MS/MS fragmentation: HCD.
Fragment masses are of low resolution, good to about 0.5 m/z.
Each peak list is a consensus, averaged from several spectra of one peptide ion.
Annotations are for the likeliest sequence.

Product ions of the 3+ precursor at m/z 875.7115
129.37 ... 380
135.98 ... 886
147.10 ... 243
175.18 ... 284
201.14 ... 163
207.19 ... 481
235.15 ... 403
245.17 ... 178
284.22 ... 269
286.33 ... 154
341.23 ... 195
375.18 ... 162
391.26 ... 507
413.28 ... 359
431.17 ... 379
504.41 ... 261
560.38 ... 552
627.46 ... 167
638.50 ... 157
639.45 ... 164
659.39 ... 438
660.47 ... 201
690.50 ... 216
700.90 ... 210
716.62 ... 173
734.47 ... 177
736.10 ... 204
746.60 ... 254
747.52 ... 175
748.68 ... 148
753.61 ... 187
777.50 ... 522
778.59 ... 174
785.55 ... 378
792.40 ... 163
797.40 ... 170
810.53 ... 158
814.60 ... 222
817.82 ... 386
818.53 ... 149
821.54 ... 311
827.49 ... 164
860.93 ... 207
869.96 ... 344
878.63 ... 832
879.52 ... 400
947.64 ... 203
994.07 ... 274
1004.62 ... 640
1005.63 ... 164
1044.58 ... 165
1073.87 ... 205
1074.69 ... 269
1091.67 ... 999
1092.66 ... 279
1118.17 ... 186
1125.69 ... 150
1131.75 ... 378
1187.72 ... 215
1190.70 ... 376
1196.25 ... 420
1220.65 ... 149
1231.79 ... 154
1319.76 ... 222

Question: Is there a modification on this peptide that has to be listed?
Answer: Yes. Modification list: carbamidomethylation on C5.

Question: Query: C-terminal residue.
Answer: Lysine, symbol K.

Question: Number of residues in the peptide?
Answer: A total of 21 residues.

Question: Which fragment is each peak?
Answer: 147.10 = y1; 391.26 = y3; 878.63 = y7; 810.53 = y13++; 994.07 = y16++; 1073.87 = y17++; 716.62 = y17+++; 1131.75 = y18++; 1196.25 = y19++; 1231.79 = y20++; 821.54 = y20+++; 235.15 = b2; 639.45 = b10++; 817.82 = b13++; 1044.58 = b17++; 1118.17 = b18++; 207.19 = a2; 869.96 = precursor-H2O+++; 135.98 = imm Y; 879.52 = y7 M+1

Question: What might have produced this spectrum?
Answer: YAEDC(+57.02)DDHDRVEEIPENFPFK [near certain]

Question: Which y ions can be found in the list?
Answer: y1, y3, y7, y13, y16, y17, y18, y19 and y20.